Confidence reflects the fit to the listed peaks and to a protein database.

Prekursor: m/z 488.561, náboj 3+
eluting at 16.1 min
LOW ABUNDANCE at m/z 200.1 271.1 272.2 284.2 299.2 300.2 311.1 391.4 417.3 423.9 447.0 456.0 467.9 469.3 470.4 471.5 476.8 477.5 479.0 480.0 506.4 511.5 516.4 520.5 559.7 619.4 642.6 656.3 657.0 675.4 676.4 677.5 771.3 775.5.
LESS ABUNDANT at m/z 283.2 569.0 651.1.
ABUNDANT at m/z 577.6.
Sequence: YFNEEHQVQNR [0.99]
PTMs: none; Formula: C63H90N20O21; Monoisotopic mass: 1462.6589 Da; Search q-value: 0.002; Neutral mass: 1462.661 Da; Cleavage: one end was not made by the enzyme; Stretches of unproven order: H6-V8, Q9-R11
Fragment ions:
ion	m/z
y3 +QNR	417.3
y6++ +HQV	391.4
y7++ +E	456.0
y8++ +E	520.5
y9++ +N	577.6
y10++ +F	651.1
b2 +YF	311.1
a2	283.2

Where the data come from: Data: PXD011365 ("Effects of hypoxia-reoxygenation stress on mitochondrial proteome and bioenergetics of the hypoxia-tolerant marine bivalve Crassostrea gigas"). The material is from Magallana gigas. Sample conditions: material: gill mitochondria. Protein cleavage by trypsin. MS2 fragmentation method: CID. MS2 resolution: low (0.5 m/z tolerance).